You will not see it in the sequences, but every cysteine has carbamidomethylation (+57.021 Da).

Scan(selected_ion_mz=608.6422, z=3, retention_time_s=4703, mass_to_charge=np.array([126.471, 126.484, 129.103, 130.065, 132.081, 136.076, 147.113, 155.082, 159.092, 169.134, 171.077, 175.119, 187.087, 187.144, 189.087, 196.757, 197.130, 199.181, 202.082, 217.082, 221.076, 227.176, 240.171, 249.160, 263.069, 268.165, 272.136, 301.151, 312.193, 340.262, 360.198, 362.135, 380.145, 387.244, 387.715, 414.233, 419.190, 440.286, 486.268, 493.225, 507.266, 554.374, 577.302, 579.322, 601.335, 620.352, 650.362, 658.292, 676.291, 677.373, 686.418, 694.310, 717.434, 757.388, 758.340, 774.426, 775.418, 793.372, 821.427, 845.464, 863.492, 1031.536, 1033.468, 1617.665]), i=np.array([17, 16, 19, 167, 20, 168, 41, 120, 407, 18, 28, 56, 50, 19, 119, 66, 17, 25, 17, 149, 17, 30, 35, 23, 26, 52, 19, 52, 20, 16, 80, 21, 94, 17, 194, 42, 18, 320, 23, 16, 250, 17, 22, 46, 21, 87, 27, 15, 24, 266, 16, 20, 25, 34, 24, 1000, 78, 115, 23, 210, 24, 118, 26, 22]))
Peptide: SEYLSNVWAPGIFANR (confidence 99%)
Mods: none | Theoretical neutral mass: 1822.9002 Da | Explained intensity: 73% | Bonds covered: 12 of 15 | Protein match: 2,4-dienoyl-CoA reductase [(3E)-enoyl-CoA-producing] (SMACR_08571, A0A8S8ZVY2) | Position in protein: 6-21 | Species: Sordaria macrospora | Neutral mass: 1822.905 Da | Residues the ladder does not order: S1-E2, S5-N6, A14-N15
What each peak is: 774.426 (y7); 159.092 (imm W); 677.373 (y6); 507.266 (y4); 845.464 (y8); 387.715 (y7++); 136.076 (imm Y); 217.082 (b2); 155.082 (internal PG); 189.087 (a2); 1031.536 (y9); 793.372 (b7); 380.145 (b3); 620.352 (y5); 360.198 (y3); 175.119 (y1); 301.151 (internal SNV); 268.165 (internal PGI); 414.233 (internal LSNV); 1033.468 (b9-NH3); 676.291 (b6-H2O); 486.268 (internal PGIFA); 362.135 (b3-H2O); 694.310 (b6); 272.136 (y2-NH3); 202.082 (internal SN); 493.225 (b4)

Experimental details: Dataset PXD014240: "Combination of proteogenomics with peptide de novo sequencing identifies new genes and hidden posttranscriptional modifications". Biological source: Sordaria macrospora. Conditions of this sample: strain: R19027 (wild type); genotype: wild type; genome: PRJNA391581; material: mycelium; time: 7 days; medium: BMM liquid medium; method: trypsin digestion, pH 8. Protease for the digest: trypsin.